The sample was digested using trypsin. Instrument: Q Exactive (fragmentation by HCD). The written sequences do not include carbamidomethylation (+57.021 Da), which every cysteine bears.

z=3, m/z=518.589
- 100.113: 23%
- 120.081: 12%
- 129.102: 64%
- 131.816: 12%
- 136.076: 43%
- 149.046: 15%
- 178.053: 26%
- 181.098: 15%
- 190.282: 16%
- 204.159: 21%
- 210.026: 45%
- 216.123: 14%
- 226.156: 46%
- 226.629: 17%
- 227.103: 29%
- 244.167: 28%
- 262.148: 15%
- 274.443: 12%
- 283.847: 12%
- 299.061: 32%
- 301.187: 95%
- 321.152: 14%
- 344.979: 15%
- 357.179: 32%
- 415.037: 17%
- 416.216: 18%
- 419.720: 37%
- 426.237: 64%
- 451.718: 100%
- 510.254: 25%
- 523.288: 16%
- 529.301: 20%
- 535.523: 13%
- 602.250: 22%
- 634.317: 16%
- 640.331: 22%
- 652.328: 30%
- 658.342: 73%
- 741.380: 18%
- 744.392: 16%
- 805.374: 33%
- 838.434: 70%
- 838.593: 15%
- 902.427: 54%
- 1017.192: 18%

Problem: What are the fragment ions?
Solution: 451.72 y8++ | 301.19 y3+ | 658.34 y6+ | 838.43 y8-CH4SO+ | 129.10 y1-H2O+ | 426.24 b4+ | 902.43 y8+ | 226.16 b2+ | 419.72 y8-CH4SO++ | 805.37 y7+ | 652.33 b6+ | 227.10 PE internal | 244.17 y2+ | 640.33 y6-H2O+ | 602.25 PM(+15.99)ELD internal | 529.30 y5+ | 741.38 y7-CH4SO+ | 416.22 y4+ | 523.29 b5+ | 634.32 b6-H2O+ | 262.15 b5++

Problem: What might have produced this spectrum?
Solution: PKEAPEPM(+15.99)ELDGPK, probability 99%

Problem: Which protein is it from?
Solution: Signal transducer and activator of transcription 1-alpha/beta (STAT1, P42224), residues 684 to 697.